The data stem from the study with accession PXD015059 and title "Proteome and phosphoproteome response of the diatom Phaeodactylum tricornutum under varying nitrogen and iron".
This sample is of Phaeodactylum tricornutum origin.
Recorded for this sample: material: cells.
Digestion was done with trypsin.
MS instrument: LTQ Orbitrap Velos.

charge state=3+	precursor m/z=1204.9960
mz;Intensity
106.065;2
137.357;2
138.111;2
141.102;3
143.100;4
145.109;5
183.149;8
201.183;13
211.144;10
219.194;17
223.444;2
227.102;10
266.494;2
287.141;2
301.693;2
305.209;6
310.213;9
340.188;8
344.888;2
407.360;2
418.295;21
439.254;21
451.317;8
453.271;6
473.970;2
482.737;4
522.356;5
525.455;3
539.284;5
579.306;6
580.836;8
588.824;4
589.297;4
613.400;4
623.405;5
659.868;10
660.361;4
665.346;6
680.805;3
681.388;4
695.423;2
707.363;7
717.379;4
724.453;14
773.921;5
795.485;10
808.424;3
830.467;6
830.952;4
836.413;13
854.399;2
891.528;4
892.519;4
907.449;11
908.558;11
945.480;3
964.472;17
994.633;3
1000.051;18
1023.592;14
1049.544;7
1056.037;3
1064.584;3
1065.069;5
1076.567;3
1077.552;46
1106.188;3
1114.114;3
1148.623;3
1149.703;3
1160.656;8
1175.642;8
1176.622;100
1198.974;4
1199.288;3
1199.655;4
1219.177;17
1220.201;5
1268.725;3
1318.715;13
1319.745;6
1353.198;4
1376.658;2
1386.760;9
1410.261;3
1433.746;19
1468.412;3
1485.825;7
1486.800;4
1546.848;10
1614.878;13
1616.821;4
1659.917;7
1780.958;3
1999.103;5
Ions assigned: 451.317: y1, 522.356: y2, 623.405: y3, 724.453: y4, 795.485: y5, 908.558: y6, 1023.592: y7, 1160.656: y8, 580.836: y8++, 1318.715: y10, 659.868: y10++, 1433.746: y11, 717.379: y11++, 1546.848: y12, 773.921: y12++, 1659.917: y13, 830.467: y13++, 1999.103: y16, 1000.051: y16++, 1064.584: y17++, 1114.114: y18++, 1219.177: y20++, 1268.725: y21++, 418.295: b1, 707.363: b3, 836.413: b4, 907.449: b5, 964.472: b6, 1077.552: b7, 1176.622: b8, 1386.760: b10, 1485.825: b11, 1614.878: b12, 1353.198: b22++, 1486.800: b25-H2O++, 1148.623: a8, 1198.974: prec-H2O+++, 183.149: internal PI-CO, 211.144: internal PI, 227.102: internal EP, 310.213: internal LVP, 340.188: internal PEI, 439.254: internal PIVE, 453.271: internal PEIL, 665.346: internal PIVEPE
Top candidate: (itraq8)-IC(cam)Q(deam)EAGLVPIVEPEILIDGTHDLATTAK(itraq8)
Conf.: firm
Modified residues: an iTRAQ 8-plex tag on the N-terminus, carbamidomethylation on C2, deamidation on Q3 and an iTRAQ 8-plex tag on K28
Elemental formula: C146[13C]14H266N38[15N]2O51S
Backbone bonds with an ion: 22 of 27
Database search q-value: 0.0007
Species: Phaeodactylum tricornutum
Observed mass: 3611.966 Da